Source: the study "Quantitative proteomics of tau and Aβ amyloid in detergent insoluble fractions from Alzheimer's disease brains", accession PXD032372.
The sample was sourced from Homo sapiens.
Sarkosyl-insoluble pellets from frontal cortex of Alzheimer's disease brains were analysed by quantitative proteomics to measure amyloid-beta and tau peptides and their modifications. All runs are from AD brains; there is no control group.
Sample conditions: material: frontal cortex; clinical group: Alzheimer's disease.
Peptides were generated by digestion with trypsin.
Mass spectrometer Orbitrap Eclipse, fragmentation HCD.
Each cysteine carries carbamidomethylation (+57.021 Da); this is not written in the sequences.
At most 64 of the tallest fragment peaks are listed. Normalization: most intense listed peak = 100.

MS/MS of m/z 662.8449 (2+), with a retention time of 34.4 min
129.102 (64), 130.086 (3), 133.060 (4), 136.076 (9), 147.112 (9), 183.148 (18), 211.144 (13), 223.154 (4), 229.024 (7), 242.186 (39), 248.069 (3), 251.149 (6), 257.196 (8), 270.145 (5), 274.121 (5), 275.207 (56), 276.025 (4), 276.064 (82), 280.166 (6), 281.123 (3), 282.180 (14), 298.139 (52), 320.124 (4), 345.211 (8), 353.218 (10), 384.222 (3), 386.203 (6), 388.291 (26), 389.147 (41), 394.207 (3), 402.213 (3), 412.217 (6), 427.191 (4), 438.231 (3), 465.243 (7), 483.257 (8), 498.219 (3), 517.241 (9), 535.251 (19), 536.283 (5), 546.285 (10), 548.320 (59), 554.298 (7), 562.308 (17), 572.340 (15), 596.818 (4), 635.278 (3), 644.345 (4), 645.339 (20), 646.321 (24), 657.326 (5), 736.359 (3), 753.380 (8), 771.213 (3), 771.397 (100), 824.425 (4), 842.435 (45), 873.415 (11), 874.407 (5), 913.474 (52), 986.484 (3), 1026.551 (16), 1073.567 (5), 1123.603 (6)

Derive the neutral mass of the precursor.
1323.675 Da. Working: subtract the proton mass 1.00728 from the m/z, then multiply by 2.

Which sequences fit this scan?
GGSPLAAPQGGSPTK - 0.99

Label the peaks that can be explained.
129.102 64 y1-H2O
130.086 3 y1-NH3
133.060 4 ?
136.076 9 ?
147.112 9 y1
183.148 18 ?
211.144 13 ?
223.154 4 ?
229.024 7 ?
242.186 39 ?
248.069 3 ?
251.149 6 ?
257.196 8 ?
270.145 5 ?
274.121 5 ?
275.207 56 ?
276.025 4 ?
276.064 82 ?
280.166 6 ?
281.123 3 b4-H2O
282.180 14 int. PLA
298.139 52 ?
320.124 4 ?
345.211 8 y3
353.218 10 int. PLAA
384.222 3 a5
386.203 6 y8++
388.291 26 ?
389.147 41 ?
394.207 3 b5-H2O
402.213 3 ?
412.217 6 b5
427.191 4 int. PQGGS
438.231 3 ?
465.243 7 b6-H2O
483.257 8 b6
498.219 3 ?
517.241 9 ?
535.251 19 ?
536.283 5 b7-H2O
546.285 10 y6
548.320 59 ?
554.298 7 b7
562.308 17 y12++
572.340 15 ?
596.818 4 y13-H2O++
635.278 3 ?
644.345 4 ?
645.339 20 ?
646.321 24 ?
657.326 5 y7-NH3
736.359 3 ?
753.380 8 y8-H2O
771.213 3 ?
771.397 100 y8
824.425 4 y9-H2O
842.435 45 y9
873.415 11 ?
874.407 5 ?
913.474 52 y10
986.484 3 ?
1026.551 16 y11
1073.567 5 ?
1123.603 6 y12